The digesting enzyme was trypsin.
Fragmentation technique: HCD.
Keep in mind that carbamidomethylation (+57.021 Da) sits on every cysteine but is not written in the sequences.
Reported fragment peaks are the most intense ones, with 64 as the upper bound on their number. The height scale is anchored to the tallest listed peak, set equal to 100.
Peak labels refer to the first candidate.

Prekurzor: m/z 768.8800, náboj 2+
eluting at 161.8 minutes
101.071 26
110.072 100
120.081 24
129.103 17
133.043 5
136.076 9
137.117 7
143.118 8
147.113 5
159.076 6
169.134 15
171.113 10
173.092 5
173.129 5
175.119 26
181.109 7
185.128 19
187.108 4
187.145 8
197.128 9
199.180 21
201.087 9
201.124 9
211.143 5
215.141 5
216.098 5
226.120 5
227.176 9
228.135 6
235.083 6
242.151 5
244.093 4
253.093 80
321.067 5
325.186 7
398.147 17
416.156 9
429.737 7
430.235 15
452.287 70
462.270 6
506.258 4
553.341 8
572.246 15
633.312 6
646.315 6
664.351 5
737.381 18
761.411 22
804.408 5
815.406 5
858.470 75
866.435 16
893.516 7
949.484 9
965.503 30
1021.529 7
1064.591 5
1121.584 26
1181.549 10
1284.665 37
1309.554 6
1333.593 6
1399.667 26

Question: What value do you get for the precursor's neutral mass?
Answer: Result 1535.745 Da; calc: (m/z − 1.00728) × 2.

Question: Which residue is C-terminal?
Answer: Residue: arginine (R).

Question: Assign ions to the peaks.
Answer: y1 (175.119), y7 (866.435), y8 (965.503), y10 (1121.584), y11 (1284.665), b2 (253.093), b3 (416.156), b5 (572.246), b2-H2O (235.083), b3-H2O (398.147), int TV-CO (173.129), int TV (201.124), int VQ (228.135), immonium Q (101.071), immonium H (110.072), immonium F (120.081), immonium Y (136.076)

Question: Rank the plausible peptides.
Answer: HN[Deamidated]YGVVESFTVQR, probability 99%

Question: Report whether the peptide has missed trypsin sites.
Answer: Zero missed sites.